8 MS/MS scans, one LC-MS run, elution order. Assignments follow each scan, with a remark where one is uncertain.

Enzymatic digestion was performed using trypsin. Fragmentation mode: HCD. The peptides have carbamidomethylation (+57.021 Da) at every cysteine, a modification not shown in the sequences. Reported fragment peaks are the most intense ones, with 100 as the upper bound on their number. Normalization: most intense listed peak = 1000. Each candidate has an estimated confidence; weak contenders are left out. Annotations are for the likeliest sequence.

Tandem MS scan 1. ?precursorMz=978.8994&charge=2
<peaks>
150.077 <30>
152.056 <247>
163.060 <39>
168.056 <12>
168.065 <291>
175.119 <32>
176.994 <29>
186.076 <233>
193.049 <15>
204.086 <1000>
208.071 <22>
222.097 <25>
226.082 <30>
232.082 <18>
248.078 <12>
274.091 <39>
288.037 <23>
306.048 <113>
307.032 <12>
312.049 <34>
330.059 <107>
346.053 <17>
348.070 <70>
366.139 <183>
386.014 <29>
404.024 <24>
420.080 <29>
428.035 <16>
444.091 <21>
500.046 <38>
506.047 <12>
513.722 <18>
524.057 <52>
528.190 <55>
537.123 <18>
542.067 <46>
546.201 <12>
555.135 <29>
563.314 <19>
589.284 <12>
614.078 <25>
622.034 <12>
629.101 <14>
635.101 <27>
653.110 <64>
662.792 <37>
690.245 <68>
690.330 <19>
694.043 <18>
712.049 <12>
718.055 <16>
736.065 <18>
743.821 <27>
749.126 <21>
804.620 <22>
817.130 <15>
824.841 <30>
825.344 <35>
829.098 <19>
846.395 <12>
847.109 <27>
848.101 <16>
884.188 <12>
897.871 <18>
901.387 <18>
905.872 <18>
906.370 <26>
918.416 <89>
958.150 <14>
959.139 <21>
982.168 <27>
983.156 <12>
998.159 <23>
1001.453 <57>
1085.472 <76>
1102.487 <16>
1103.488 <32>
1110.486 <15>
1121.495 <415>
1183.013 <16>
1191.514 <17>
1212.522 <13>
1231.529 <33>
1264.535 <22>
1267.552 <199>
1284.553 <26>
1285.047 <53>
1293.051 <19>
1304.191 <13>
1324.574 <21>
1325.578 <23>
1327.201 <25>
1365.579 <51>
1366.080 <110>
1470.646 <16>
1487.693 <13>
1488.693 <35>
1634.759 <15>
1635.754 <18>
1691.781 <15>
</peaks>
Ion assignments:
| m/z | ion |
|---|---|
| 204.09 | HexNAc |
| 1121.50 | Y1 |
| 168.07 | HexNAc-2H2O |
| 186.08 | HexNAc-H2O |
| 1267.55 | Y1+Fuc |
| 366.14 | HexHexNAc |
| 918.42 | Y0 |
| 528.19 | Hex2HexNAc |
| 662.79 | Y2^2 |
| 825.34 | Y4^2 M+1 |
| 175.12 | y1 |
| 824.84 | Y4^2 |
| 743.82 | Y3^2 |
| 906.37 | Y5^2 M+1 |
| 1325.58 | Y2 M+1 |
| 1324.57 | Y2 |
| 690.33 | y5 |
| 905.87 | Y5^2 |
| 1470.65 | Y2+Fuc |
| 589.28 | y4 |
First choice: N[+1038.3751]NTNNWR, 0.90

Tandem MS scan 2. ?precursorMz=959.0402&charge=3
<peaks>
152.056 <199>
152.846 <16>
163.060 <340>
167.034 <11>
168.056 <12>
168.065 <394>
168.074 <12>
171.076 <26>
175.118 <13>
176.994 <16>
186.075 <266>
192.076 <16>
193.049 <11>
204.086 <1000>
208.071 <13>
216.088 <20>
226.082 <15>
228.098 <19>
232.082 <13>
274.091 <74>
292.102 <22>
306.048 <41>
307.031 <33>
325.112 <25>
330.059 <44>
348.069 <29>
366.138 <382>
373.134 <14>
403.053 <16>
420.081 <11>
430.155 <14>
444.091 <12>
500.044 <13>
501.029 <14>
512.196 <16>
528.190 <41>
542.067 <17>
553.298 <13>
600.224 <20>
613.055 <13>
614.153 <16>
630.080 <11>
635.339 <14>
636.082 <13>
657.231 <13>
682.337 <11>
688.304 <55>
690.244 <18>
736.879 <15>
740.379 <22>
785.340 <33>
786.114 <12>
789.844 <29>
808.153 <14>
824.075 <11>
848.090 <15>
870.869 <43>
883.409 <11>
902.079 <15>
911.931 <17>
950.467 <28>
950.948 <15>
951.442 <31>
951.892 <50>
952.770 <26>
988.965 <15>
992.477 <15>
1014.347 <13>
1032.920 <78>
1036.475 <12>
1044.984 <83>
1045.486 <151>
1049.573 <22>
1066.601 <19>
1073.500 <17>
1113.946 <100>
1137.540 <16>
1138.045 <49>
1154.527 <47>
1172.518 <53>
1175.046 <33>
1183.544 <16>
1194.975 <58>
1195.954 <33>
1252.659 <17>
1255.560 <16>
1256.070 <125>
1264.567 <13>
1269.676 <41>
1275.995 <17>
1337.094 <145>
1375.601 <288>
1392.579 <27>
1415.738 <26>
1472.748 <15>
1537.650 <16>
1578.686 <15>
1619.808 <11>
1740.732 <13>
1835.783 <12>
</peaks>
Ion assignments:
| m/z | ion |
|---|---|
| 204.09 | HexNAc |
| 168.07 | HexNAc-2H2O |
| 366.14 | HexHexNAc |
| 186.08 | HexNAc-H2O |
| 870.87 | Y2+Fuc^2 |
| 528.19 | Hex2HexNAc |
| 512.20 | HexHexNAcFuc |
| 1537.65 | Y1+Fuc |
| 553.30 | y5 |
| 1740.73 | Y2+Fuc |
| 682.34 | y6 |
| 883.41 | y8 |
First choice: AM[+15.9949]SSNETAAYK with an N-glycan of about 1687 Da, composition not settled, 0.90

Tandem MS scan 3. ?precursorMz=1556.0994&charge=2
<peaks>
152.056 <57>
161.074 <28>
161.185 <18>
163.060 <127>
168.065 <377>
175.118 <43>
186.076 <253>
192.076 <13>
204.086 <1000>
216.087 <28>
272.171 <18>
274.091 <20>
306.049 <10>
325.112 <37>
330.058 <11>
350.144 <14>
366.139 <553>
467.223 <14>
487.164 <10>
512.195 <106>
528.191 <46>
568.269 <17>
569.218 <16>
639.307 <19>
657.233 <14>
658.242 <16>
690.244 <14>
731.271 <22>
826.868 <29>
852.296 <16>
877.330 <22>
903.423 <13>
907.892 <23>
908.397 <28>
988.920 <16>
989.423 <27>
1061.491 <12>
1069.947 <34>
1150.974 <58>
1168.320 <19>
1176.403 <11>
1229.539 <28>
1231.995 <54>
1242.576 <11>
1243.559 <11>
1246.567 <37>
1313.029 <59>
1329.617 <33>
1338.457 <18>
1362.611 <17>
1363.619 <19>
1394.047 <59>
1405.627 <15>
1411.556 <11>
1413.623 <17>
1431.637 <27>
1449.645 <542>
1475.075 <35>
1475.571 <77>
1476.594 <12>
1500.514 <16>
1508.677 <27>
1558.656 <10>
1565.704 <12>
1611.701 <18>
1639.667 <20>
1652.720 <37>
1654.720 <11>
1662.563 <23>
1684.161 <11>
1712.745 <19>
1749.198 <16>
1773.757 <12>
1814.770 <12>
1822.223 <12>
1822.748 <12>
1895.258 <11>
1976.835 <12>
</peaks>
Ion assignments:
| m/z | ion |
|---|---|
| 204.09 | HexNAc |
| 366.14 | HexHexNAc |
| 1449.65 | Y1 |
| 168.07 | HexNAc-2H2O |
| 186.08 | HexNAc-H2O |
| 528.19 | Hex2HexNAc |
| 175.12 | y1 |
| 1652.72 | Y2 |
| 1246.57 | Y0 |
| 1069.95 | Y5^2 |
| 826.87 | Y2^2 |
| 908.40 | Y3^2 M+1 |
| 989.42 | Y4^2 M+1 |
| 907.89 | Y3^2 |
| 639.31 | y5 |
| 568.27 | y4 |
| 988.92 | Y4^2 |
| 467.22 | y3 |
| 903.42 | y7 |
| 1814.77 | Y3 |
| 1061.49 | y9 |
| 1976.84 | Y4 |
First choice: ANGTTYATYER, glycosylated (about 1865 Da of glycan, composition uncertain), 0.90

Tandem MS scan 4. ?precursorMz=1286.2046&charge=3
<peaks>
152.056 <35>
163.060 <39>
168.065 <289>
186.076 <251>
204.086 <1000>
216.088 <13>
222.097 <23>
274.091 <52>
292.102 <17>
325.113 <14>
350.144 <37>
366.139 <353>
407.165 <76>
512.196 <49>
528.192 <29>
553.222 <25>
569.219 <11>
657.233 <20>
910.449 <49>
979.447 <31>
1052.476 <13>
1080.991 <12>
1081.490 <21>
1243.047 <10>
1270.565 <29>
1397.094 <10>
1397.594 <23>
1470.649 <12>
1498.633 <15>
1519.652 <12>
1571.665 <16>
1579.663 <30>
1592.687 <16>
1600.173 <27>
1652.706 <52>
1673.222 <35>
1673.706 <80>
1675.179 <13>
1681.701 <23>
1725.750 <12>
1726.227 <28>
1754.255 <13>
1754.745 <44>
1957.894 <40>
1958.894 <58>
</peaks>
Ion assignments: no assignments
First choice: not identified

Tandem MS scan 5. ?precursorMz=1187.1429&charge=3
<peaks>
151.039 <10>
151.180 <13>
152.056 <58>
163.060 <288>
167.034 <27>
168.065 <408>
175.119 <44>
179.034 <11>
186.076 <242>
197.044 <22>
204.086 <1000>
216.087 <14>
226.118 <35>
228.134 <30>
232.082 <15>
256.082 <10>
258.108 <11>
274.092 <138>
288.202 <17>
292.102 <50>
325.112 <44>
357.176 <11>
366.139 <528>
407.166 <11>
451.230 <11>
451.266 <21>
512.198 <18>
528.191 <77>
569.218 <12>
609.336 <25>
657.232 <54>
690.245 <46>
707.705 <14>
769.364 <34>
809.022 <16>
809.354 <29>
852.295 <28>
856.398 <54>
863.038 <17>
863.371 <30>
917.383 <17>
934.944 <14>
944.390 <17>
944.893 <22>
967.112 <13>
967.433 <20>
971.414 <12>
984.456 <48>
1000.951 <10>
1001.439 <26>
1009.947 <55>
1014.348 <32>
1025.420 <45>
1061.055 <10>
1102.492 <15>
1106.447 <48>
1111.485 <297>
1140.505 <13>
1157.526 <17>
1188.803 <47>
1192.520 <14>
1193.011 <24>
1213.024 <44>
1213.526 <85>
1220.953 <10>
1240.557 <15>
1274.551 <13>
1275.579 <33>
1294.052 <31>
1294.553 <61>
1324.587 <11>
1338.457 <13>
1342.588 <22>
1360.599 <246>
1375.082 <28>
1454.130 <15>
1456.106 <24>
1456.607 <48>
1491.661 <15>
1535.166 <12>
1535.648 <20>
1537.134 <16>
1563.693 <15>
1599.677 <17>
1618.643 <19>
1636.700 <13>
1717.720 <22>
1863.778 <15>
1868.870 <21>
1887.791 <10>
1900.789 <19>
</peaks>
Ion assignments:
| m/z | ion |
|---|---|
| 204.09 | HexNAc |
| 366.14 | HexHexNAc |
| 168.07 | HexNAc-2H2O |
| 1111.49 | Y1^2 |
| 186.08 | HexNAc-H2O |
| 1213.53 | Y2^2 M+1 |
| 528.19 | Hex2HexNAc |
| 1294.55 | Y3^2 M+1 |
| 1009.95 | Y0^2 |
| 856.40 | y7 |
| 1456.61 | Y5^2 M+1 |
| 984.46 | y8 |
| 175.12 | y1 |
| 1213.02 | Y2^2 |
| 769.36 | y6 |
| 1275.58 | y10 |
| 1294.05 | Y3^2 |
| 228.13 | b2 |
| 863.37 | Y3^3 M+1 |
| 809.35 | Y2^3 M+1 |
| 1375.08 | Y4^2 |
| 609.34 | y5 |
| 1456.11 | Y5^2 |
| 451.27 | y3 |
| 967.43 | y8-NH3 |
| 288.20 | y2 |
| 863.04 | Y3^3 |
| 809.02 | Y2^3 |
| 1491.66 | y12 |
| 357.18 | b3 |
| 258.11 | internal QE |
First choice: VQEGNESYQQSCGTYLR carrying about 1541 Da of N-glycan of unsettled composition, 0.90

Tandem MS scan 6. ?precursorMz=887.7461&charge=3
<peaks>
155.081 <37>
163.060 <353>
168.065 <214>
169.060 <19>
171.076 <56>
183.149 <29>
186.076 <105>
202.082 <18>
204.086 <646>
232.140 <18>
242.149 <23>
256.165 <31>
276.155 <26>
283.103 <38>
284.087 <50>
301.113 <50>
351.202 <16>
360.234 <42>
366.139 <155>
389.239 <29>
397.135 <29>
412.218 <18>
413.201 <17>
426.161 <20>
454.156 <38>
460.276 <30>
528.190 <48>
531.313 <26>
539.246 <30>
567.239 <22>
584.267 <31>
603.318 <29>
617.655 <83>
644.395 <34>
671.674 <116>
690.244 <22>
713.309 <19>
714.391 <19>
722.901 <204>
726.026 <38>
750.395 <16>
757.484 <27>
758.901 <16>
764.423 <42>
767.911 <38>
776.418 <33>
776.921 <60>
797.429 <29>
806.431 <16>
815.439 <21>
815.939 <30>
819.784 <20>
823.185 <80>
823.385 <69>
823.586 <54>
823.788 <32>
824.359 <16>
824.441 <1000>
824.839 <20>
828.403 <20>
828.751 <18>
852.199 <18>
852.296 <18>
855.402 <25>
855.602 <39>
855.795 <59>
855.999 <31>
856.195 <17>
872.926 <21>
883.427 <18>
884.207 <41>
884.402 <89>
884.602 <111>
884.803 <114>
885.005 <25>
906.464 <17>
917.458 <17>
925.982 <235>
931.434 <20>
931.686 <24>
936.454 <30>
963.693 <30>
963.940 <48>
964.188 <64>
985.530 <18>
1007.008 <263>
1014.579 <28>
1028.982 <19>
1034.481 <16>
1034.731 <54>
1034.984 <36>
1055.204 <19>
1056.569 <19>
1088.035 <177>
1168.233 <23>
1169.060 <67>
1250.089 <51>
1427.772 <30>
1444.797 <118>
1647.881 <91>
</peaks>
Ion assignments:
| m/z | ion |
|---|---|
| 824.44 | Y1^2 |
| 204.09 | HexNAc |
| 1007.01 | Y3^2 |
| 925.98 | Y2^2 |
| 168.07 | HexNAc-2H2O |
| 722.90 | Y0^2 |
| 1088.04 | Y4^2 |
| 366.14 | HexHexNAc |
| 1444.80 | Y0 |
| 671.67 | Y3^3 |
| 186.08 | HexNAc-H2O |
| 1647.88 | Y1 |
| 617.66 | Y2^3 |
| 1169.06 | Y5^2 |
| 528.19 | Hex2HexNAc |
| 644.40 | y6 |
| 256.17 | internal LAA |
| 460.28 | y4 |
| 389.24 | y3 |
| 1014.58 | y9 |
| 757.48 | y7 |
| 276.16 | y2 |
| 531.31 | y5 |
| 1056.57 | b10 |
| 985.53 | b9 |
| 202.08 | b2 |
First choice: N[+1216.4229]STKQEILAALEK, 0.90

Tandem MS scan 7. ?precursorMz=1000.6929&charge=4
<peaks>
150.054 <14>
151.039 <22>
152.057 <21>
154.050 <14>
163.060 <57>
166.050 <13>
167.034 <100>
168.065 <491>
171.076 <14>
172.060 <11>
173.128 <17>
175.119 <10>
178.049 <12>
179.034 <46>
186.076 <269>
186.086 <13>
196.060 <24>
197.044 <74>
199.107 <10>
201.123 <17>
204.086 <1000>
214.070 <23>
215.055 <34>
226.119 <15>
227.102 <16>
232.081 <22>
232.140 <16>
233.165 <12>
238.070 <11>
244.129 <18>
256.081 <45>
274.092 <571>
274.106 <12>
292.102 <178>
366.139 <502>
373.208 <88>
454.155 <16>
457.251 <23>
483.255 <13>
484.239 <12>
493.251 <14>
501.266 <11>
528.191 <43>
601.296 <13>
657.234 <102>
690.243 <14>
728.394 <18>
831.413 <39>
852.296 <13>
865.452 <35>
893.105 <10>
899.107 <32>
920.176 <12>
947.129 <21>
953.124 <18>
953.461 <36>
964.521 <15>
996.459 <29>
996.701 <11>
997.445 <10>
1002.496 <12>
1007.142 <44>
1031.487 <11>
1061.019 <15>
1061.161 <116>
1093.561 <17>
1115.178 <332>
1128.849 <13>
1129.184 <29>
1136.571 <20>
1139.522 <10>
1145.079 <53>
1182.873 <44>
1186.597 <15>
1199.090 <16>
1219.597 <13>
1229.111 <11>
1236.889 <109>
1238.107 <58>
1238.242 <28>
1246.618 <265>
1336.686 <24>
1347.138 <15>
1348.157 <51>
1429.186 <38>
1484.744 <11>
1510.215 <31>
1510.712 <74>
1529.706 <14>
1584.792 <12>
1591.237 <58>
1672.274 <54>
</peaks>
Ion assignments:
| m/z | ion |
|---|---|
| 204.09 | HexNAc |
| 274.09 | NeuAc-H2O |
| 366.14 | HexHexNAc |
| 168.07 | HexNAc-2H2O |
| 186.08 | HexNAc-H2O |
| 1246.62 | Y1^2 |
| 292.10 | NeuAc |
| 1061.16 | Y5^3 |
| 657.23 | HexHexNAcNeuAc |
| 373.21 | y3 |
| 1510.71 | Y4^2 M+1 |
| 1591.24 | Y5^2 |
| 1145.08 | Y0^2 |
| 1348.16 | Y2^2 |
| 1007.14 | Y4^3 |
| 528.19 | Hex2HexNAc |
| 831.41 | Y1^3 |
| 1429.19 | Y3^2 |
| 953.46 | Y3^3 M+1 |
| 865.45 | y7 |
| 899.11 | Y2^3 |
| 1510.22 | Y4^2 |
| 1336.69 | y12 |
| 244.13 | b4-NH3^2 |
| 953.12 | Y3^3 |
| 728.39 | y6 |
| 1093.56 | y9 |
| 227.10 | internal PE |
| 226.12 | internal QP |
| 964.52 | y8 |
| 493.25 | internal HNLQ |
| 483.26 | y4-H2O |
| 601.30 | b5-NH3 |
| 1584.79 | y14 |
| 233.17 | a2 |
| 484.24 | y4-NH3 |
| 501.27 | y4 |
| 199.11 | internal PE-CO |
First choice: IFDKN[+1710.5977]STFGSVEVHNLQPEK, 0.90

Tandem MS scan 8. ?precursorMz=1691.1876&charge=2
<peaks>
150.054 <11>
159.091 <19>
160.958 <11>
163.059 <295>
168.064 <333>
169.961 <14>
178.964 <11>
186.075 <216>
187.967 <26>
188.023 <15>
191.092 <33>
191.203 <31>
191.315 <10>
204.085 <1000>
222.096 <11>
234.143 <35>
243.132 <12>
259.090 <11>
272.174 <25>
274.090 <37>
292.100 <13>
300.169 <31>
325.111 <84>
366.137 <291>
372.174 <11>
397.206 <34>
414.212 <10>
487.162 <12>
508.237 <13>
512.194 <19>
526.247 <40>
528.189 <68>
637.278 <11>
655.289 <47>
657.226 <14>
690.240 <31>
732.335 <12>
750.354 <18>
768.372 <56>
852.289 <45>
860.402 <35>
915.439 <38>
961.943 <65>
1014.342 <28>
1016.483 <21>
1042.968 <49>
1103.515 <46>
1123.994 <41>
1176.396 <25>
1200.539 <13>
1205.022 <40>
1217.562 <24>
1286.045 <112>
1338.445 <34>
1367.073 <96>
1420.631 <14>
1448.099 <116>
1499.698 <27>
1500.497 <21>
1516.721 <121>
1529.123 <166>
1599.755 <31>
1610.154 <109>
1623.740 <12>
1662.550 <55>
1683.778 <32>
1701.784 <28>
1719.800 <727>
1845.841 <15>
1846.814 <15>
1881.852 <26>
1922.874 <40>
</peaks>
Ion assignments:
| m/z | ion |
|---|---|
| 204.09 | HexNAc |
| 1719.80 | Y1 |
| 168.06 | HexNAc-2H2O |
| 366.14 | HexHexNAc |
| 186.08 | HexNAc-H2O |
| 1516.72 | Y0 |
| 528.19 | Hex2HexNAc |
| 961.94 | Y2^2 |
| 768.37 | y6 |
| 1042.97 | Y3^2 |
| 655.29 | y5 |
| 1103.52 | y9 |
| 1123.99 | Y4^2 |
| 1922.87 | Y2 |
| 526.25 | y4 |
| 1205.02 | Y5^2 |
| 915.44 | y7 |
| 234.14 | y2 |
| 860.40 | Y1^2 |
| 397.21 | y3 |
| 300.17 | b2 |
| 272.17 | a2 |
| 1217.56 | y10 |
| 1016.48 | y8 |
| 159.09 | immonium W |
| 1200.54 | y10-NH3 |
| 508.24 | y4-H2O |
| 732.34 | b6-NH3 |
| 243.13 | internal LE |
| 259.09 | internal EE |
| 637.28 | y5-H2O |
| 372.17 | internal LEE |
| 414.21 | b3 |
First choice: LWNSTFLEEYSK carrying about 1865 Da of N-glycan of unsettled composition, 0.90